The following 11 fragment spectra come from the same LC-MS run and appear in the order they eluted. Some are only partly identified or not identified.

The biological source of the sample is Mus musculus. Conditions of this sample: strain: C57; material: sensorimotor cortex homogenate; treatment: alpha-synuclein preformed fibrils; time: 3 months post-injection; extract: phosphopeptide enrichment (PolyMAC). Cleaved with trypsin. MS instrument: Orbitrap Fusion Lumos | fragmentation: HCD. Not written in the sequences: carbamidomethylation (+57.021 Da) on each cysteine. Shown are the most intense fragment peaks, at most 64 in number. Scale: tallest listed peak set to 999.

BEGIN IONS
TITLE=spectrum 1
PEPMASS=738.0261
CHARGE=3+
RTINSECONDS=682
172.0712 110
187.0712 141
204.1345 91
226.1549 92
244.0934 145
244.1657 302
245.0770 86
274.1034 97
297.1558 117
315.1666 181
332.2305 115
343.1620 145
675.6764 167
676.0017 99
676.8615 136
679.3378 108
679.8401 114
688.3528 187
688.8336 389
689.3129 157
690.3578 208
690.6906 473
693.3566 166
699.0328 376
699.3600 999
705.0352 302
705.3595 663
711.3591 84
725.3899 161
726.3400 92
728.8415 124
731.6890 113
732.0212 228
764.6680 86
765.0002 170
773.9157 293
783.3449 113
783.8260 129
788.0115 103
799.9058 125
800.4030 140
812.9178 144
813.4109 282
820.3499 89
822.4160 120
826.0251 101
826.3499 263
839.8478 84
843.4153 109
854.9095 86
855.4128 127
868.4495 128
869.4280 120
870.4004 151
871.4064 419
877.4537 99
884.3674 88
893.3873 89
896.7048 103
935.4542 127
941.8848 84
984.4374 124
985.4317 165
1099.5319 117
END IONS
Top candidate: ADGVKPQTNSTKN[Deamidated]SSAIT[Phospho]SPK
Posterior probability: 50%
Next best: ADGVKPQTN[Deamidated]STKNSSAIT[Phospho]SPK, 10%
Identified fragments under the best match: 187.0712 b2; 226.1549 y2-H2O; 244.0934 b3; 244.1657 y2; 315.1666 a4; 343.1620 b4; 676.0017 y19^3+; 679.3378 b7-NH3; 705.3595 precursor-H3PO4^3+; 732.0212 precursor-H2O^3+; 822.4160 y16-H3PO4^2+; 870.4004 y8; 871.4064 y16^2+; 935.4542 y17^2+; 985.4317 y9; 1099.5319 b11

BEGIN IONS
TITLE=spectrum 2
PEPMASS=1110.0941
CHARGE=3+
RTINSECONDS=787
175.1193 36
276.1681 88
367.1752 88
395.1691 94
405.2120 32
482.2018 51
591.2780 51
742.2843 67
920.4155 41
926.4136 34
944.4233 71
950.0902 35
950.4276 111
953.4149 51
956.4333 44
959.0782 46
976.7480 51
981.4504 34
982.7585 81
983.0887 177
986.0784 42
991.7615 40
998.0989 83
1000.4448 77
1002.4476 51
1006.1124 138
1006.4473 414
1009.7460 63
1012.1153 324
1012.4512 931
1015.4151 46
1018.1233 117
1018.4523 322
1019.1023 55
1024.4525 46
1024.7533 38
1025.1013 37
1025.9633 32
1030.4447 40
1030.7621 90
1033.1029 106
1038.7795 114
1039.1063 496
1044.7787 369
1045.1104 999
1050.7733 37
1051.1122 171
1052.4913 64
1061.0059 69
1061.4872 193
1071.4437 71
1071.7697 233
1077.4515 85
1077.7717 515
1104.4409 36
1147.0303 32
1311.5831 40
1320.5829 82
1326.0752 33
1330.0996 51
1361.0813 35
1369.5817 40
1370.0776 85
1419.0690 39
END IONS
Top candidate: ADAHSMELEEKTHS[Phospho]REQS[Phospho]SQES[Phospho]GEETR
Posterior probability: 20%
Next best: ADAHSMELEEKTHS[Phospho]REQSS[Phospho]QES[Phospho]GEETR, 20%; ADAHSMELEEKT[Phospho]HSREQS[Phospho]SQES[Phospho]GEETR, 15%; ADAHSMELEEKT[Phospho]HSREQSS[Phospho]QES[Phospho]GEETR, 15%
Positional isomers that this scan does not fully resolve.
Identified fragments under the best match: 175.1193 y1; 276.1681 y2; 367.1752 a4; 395.1691 b4; 405.2120 y3; 482.2018 b5; 591.2780 y5; 742.2843 b7; 981.4504 b17-H3PO4^2+; 1030.4447 b17^2+

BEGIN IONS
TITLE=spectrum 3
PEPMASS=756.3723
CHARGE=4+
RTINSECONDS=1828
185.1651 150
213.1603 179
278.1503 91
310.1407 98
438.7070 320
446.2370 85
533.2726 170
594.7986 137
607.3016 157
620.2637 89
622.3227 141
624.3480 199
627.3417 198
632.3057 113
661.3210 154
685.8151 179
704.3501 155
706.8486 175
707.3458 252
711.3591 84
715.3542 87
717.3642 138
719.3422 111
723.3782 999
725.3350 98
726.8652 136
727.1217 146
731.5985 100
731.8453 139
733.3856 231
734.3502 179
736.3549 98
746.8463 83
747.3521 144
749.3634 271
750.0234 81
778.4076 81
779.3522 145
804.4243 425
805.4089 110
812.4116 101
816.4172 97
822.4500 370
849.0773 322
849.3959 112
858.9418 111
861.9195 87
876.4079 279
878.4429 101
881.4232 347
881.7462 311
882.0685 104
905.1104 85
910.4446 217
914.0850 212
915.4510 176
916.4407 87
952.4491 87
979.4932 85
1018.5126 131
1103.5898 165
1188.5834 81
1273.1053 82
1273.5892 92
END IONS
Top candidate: RPTTPAPTPTT[Phospho]PPQPPDPSKPPPGPM[Oxidation]QH at M+2
Posterior probability: 70%
Next best: RPTTPAPTPT[Phospho]TPPQPPDPSKPPPGPM[Oxidation]QH at M+2, 15%
Positional isomers that this scan does not fully resolve.
Identified fragments under the best match: 310.1407 int. PPD; 438.7070 y8^2+; 594.7986 y11^2+; 607.3016 y17^3+; 622.3227 int. PPDPSK; 624.3480 b6; 632.3057 int. PPQPPD; 715.3542 y7-CH4SO; 717.3642 y14-CH4SO^2+; 749.3634 y14^2+; 779.3522 y7; 812.4116 y8-CH4SO; 822.4500 b8; 861.9195 y16^2+; 876.4079 y8; 878.4429 y17-CH4SO^2+; 910.4446 y17^2+; 1103.5898 b11-H3PO4; 1188.5834 y11

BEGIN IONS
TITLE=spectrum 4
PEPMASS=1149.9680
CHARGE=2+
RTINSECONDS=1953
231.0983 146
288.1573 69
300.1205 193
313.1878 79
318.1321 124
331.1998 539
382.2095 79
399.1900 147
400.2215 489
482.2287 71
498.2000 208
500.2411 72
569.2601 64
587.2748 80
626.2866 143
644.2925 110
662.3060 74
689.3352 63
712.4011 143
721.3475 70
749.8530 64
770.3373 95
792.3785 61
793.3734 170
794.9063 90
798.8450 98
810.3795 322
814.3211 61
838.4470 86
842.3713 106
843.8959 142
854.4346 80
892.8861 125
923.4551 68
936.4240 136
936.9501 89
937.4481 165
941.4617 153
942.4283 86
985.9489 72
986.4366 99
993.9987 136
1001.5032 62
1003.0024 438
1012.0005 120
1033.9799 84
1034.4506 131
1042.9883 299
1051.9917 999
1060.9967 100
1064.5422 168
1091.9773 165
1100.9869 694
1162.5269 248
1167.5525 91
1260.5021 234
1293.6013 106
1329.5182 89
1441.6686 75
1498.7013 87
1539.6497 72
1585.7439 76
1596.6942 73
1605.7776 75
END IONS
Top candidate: TESVTSGPLS[Phospho]PEGS[Phospho]PSKS[Phospho]PSK
Posterior probability: 98%
Identified fragments: 231.0983 b2; 288.1573 int. SVT; 300.1205 b3-H2O; 313.1878 y3-H2O; 318.1321 b3; 331.1998 y3; 399.1900 b4-H2O; 400.2215 y4-H3PO4; 498.2000 y4; 500.2411 b5-H2O; 587.2748 b6-H2O; 626.2866 y5; 644.2925 b7-H2O; 662.3060 b7; 712.4011 y7-H3PO4; 770.3373 y14-H3PO4^2+; 792.3785 y7-H2O; 798.8450 y15-H3PO4^2+; 810.3795 y7; 842.3713 y16-H3PO4^2+; 854.4346 b9-H2O; 892.8861 y17-H3PO4^2+; 936.4240 y9-H3PO4; 941.4617 b10-H3PO4; 942.4283 y18-H3PO4^2+; 985.9489 y19-H3PO4^2+; 1100.9869 precursor-H3PO4^2+; 1162.5269 y11-H3PO4; 1167.5525 b12-H3PO4; 1260.5021 y11; 1329.5182 y12-H3PO4; 1539.6497 y14-H3PO4; 1596.6942 y15-H3PO4

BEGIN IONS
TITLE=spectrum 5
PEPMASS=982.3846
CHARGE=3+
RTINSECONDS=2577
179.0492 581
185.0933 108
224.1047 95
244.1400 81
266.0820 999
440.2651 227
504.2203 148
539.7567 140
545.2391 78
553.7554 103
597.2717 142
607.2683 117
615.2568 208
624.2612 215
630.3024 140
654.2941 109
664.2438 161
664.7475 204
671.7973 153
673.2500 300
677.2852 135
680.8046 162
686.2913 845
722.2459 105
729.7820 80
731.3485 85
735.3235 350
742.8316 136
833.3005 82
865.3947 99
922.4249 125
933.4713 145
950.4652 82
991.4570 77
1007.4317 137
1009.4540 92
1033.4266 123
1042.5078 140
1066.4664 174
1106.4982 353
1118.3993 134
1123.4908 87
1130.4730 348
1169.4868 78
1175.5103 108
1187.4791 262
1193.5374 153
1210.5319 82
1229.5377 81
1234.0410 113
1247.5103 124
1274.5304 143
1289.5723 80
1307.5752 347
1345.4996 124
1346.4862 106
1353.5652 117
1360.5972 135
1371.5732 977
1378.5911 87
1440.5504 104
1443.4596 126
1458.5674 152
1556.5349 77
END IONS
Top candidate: SRT[Phospho]LS[Phospho]QS[Phospho]SESGTLPSGPPGHTM[Oxidation]EVSC
Posterior probability: 40%
Next best: SRT[Phospho]LS[Phospho]QSS[Phospho]ESGTLPSGPPGHTM[Oxidation]EVSC, 20%; S[Phospho]RTLS[Phospho]QS[Phospho]SESGTLPSGPPGHTM[Oxidation]EVSC, 15%; S[Phospho]RTLS[Phospho]QSS[Phospho]ESGTLPSGPPGHTM[Oxidation]EVSC, 10%
Positional isomers that this scan does not fully resolve.
Identified fragments under the best match: 179.0492 y1; 185.0933 int. PS; 244.1400 b2; 266.0820 y2; 440.2651 b4-H3PO4; 607.2683 b5-H3PO4; 654.2941 y13-CH4SO^2+; 677.2852 y13-H2O^2+; 686.2913 y13^2+; 722.2459 b12-H2O^2+; 735.3235 b6-H3PO4; 742.8316 y14^2+; 833.3005 b6; 865.3947 y17^2+; 1033.4266 y9; 1066.4664 y10-CH4SO; 1118.3993 b9-H3PO4; 1123.4908 y11-CH4SO; 1130.4730 y10; 1169.4868 y11-H2O; 1187.4791 y11; 1274.5304 y12; 1307.5752 y13-CH4SO; 1353.5652 y13-H2O; 1371.5732 y13; 1443.4596 b12-H2O; 1556.5349 b13-H2O

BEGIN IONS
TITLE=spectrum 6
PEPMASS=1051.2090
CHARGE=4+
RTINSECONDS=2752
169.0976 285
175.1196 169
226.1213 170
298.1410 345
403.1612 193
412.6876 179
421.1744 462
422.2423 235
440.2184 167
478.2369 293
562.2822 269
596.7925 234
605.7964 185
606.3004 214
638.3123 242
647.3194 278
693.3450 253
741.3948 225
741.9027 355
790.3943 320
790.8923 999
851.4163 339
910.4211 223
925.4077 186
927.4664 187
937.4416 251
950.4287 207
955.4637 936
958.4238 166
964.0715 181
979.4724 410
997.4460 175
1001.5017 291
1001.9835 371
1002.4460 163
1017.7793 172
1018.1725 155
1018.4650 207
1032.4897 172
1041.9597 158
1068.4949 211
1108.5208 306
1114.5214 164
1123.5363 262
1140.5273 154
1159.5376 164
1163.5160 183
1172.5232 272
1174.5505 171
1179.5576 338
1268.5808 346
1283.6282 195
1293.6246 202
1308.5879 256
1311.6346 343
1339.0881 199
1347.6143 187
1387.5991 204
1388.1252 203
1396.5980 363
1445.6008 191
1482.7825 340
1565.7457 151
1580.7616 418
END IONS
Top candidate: SRGEHSSTLPASTPSYTSGTS[Phospho]PTS[Phospho]LSSLEEDSDSSPSRR at M+1
Posterior probability: 10%
Next best: SRGEHSSTLPASTPSYTSGTS[Phospho]PTSLSSLEEDSDS[Phospho]SPSRR at M+1, 10%; SRGEHSSTLPASTPSYTSGTSPTS[Phospho]LSSLEEDSDSS[Phospho]PSRR at M+1, 5%; SRGEHSSTLPASTPSYTSGTSPTS[Phospho]LSSLEEDSDSSPS[Phospho]RR at M+1, 5%
Positional isomers that this scan does not fully resolve.
Identified fragments under the best match: 175.1196 y1; 412.6876 b8-H2O^2+; 478.2369 b9^2+; 562.2822 b11^2+; 596.7925 b12-H2O^2+; 605.7964 b12^2+; 606.3004 b12^2+ M+1; 647.3194 b13-H2O^2+; 927.4664 a9; 937.4416 b9-H2O; 955.4637 b9; 964.0715 y26^3+; 1123.5363 b11; 1172.5232 y22-H3PO4^2+; 1293.6246 b13-H2O; 1311.6346 b13; 1396.5980 y26-H3PO4^2+; 1445.6008 y26^2+

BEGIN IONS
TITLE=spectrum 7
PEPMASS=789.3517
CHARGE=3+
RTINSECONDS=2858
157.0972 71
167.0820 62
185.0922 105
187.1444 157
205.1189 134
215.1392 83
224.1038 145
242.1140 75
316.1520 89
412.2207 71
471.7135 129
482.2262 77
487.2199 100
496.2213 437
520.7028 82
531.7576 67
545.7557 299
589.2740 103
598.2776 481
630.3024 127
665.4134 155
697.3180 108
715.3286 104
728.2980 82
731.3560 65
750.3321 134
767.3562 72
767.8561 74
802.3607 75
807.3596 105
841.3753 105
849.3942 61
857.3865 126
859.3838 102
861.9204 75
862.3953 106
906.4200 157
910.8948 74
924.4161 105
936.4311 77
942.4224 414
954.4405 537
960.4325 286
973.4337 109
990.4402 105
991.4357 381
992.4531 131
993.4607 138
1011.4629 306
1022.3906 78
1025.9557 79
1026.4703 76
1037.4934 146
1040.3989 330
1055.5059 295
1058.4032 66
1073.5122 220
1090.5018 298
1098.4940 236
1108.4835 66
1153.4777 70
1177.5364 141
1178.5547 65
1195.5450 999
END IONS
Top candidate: TLS[Phospho]QSSESGTLPSGPPGHTMEVS
Posterior probability: 35%
Next best: TLSQSS[Phospho]ESGTLPSGPPGHTMEVS, 25%; TLSQS[Phospho]SESGTLPSGPPGHTMEVS, 25%; TLSQSSES[Phospho]GTLPSGPPGHTMEVS, 10%
Positional isomers that this scan does not fully resolve.
Identified fragments under the best match: 157.0972 int. PS-CO; 167.0820 int. PS-H2O; 185.0922 int. PS; 187.1444 a2; 205.1189 y2; 215.1392 b2; 224.1038 int. PSG-H2O; 242.1140 int. PSG; 316.1520 y3-H2O; 412.2207 b4-H3PO4; 589.2740 y12-H2O^2+; 598.2776 y12^2+; 715.3286 b7-H3PO4; 802.3607 b8-H3PO4; 857.3865 y8; 859.3838 b9-H3PO4; 936.4311 y9-H2O; 942.4224 b19-H2O^2+; 954.4405 y9; 960.4325 b10-H3PO4; 1011.4629 y10; 1040.3989 b10-H2O; 1058.4032 b10; 1073.5122 b11-H3PO4; 1098.4940 y11; 1153.4777 b11-H2O; 1177.5364 y12-H2O; 1195.5450 y12

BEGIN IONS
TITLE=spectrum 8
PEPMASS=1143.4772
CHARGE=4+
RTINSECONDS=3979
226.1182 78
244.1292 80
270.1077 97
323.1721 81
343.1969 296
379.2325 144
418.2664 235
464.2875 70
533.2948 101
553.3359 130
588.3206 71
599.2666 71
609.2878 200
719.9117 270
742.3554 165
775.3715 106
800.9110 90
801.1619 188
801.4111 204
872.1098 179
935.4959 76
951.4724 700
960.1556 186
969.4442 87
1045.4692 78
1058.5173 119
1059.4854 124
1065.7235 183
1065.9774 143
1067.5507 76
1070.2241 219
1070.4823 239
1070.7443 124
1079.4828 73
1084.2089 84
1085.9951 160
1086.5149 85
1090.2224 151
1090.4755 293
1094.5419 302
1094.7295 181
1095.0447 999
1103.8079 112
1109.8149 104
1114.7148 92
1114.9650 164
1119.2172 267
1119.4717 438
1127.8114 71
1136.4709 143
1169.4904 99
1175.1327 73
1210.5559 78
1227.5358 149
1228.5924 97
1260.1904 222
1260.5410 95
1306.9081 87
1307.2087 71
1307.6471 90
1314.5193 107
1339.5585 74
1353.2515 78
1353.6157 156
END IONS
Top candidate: KDVPLGPEDPKEEDGS[Phospho]FDYS[Phospho]DEDNKPLQGS[Phospho]QTS[Phospho]LDGTIK
Posterior probability: 15%
Next best: KDVPLGPEDPKEEDGS[Phospho]FDYSDEDNKPLQGS[Phospho]QT[Phospho]S[Phospho]LDGTIK, 10%; KDVPLGPEDPKEEDGS[Phospho]FDYS[Phospho]DEDNKPLQGS[Phospho]QT[Phospho]SLDGTIK, 5%; KDVPLGPEDPKEEDGS[Phospho]FDYS[Phospho]DEDNKPLQGSQT[Phospho]S[Phospho]LDGTIK, 5%
Positional isomers that this scan does not fully resolve.
Identified fragments under the best match: 226.1182 b2-H2O; 244.1292 b2; 343.1969 b3; 418.2664 y4; 533.2948 y5; 553.3359 b5; 775.3715 b14^2+; 951.4724 b9; 969.4442 b18-H3PO4^2+

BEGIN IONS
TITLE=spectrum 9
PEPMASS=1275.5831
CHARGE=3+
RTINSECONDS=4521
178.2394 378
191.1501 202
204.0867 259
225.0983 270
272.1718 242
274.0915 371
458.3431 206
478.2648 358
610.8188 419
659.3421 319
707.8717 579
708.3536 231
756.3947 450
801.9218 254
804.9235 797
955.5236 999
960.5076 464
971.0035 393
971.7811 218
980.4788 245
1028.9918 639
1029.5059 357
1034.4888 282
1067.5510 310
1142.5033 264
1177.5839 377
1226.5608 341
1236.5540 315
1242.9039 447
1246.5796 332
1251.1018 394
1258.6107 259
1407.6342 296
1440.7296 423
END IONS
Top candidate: no peptide assigned

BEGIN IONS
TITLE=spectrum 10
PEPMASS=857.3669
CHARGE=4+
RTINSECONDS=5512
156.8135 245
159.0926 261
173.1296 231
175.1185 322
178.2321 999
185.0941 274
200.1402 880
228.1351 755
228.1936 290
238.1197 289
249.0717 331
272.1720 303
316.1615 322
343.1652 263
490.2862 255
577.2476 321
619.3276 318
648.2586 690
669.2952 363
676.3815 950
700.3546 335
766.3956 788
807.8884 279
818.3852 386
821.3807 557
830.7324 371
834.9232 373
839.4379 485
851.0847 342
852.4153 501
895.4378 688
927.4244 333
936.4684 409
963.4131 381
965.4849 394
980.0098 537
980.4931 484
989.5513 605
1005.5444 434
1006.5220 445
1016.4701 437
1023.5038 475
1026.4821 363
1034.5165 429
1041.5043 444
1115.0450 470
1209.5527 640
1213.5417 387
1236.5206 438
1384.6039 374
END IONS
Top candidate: SRS[Phospho]PGT[Phospho]PAGEGSGS[Phospho]PPKWQIGEQEFEALMR
Posterior probability: 40%
Next best: S[Phospho]RS[Phospho]PGTPAGEGSGS[Phospho]PPKWQIGEQEFEALMR, 15%; SRS[Phospho]PGT[Phospho]PAGEGS[Phospho]GSPPKWQIGEQEFEALMR, 10%; S[Phospho]RSPGT[Phospho]PAGEGSGS[Phospho]PPKWQIGEQEFEALMR, 10%
Positional isomers that this scan does not fully resolve.
Identified fragments under the best match: 159.0926 imm(W); 175.1185 y1; 490.2862 y4; 619.3276 y5; 648.2586 b6-H3PO4; 766.3956 y6; 895.4378 y7; 980.0098 y16^2+; 1023.5038 y8; 1115.0450 y20-H3PO4^2+; 1209.5527 y10

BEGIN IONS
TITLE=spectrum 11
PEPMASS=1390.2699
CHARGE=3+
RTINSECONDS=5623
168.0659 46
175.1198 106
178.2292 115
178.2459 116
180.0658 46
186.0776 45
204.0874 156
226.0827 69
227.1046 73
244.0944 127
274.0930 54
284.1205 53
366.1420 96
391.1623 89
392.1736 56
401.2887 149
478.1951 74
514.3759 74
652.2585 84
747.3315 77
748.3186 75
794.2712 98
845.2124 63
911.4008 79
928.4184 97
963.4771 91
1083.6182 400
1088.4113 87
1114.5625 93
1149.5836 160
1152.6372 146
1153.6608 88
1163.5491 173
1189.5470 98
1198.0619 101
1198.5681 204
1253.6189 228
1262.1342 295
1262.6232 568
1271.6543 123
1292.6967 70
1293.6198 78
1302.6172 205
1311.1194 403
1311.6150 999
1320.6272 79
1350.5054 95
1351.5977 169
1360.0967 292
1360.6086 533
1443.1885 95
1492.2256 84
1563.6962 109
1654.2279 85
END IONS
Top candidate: SSSFQDLYCMMVPES[Phospho]PTSDYTEGPKS[Phospho]PSQQEILLR at M+1
Posterior probability: 85%
Identified fragments: 175.1198 y1; 244.0944 b3-H2O; 391.1623 b4-H2O; 401.2887 y3; 478.1951 int. SFQD; 514.3759 y4; 652.2585 b6; 747.3315 b7-H2O; 748.3186 b7-NH3; 928.4184 b8; 963.4771 y16^2+; 1083.6182 y9; 1114.5625 y20-H3PO4^2+; 1152.6372 y10-H3PO4; 1163.5491 y20^2+; 1198.0619 y21-H3PO4^2+; 1198.5681 y21-H3PO4^2+ M+1; 1311.1194 y23-H3PO4^2+; 1311.6150 y23-H3PO4^2+ M+1; 1350.5054 b11; 1351.5977 y23-NH3^2+; 1360.0967 y23^2+; 1360.6086 y23^2+ M+1